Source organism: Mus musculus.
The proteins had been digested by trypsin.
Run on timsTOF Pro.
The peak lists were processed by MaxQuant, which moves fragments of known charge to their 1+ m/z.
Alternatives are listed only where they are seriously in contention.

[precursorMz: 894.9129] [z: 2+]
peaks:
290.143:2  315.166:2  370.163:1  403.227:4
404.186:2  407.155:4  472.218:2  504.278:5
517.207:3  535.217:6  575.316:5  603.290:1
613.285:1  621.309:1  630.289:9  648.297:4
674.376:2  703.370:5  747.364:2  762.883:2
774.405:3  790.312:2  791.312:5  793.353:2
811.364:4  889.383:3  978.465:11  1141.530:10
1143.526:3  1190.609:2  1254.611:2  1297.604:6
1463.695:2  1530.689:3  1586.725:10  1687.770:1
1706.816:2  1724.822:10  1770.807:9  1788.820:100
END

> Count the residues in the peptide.
Number of residues: 17.

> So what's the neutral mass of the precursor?
Taking the proton mass 1.00728 off the m/z and then multiplying by 2 gives 1787.811 Da.

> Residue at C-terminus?
R = arginine.

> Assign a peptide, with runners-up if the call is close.
TTGM[Oxidation]GAIYGM[Oxidation]AQATIDR
Confidence: confident, 99%
Alternatives: none found

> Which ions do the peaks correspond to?
290.143 y2
403.227 y3
407.155 b4
504.278 y4
517.207 b6-18
535.217 b6
575.316 y5
630.289 b7-18
648.297 b7
703.370 y6
747.364 b8-64
774.405 y7
793.353 b8-18
811.364 b8
978.465 y9
1141.530 y10
1190.609 y11-64
1254.611 y11
1586.725 y15
1687.770 y16
1788.820 precursor

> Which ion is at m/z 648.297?
The peak at m/z 648.297 is assigned to b7, which represents the first 7 residues (TTGMGAI), charge 1+.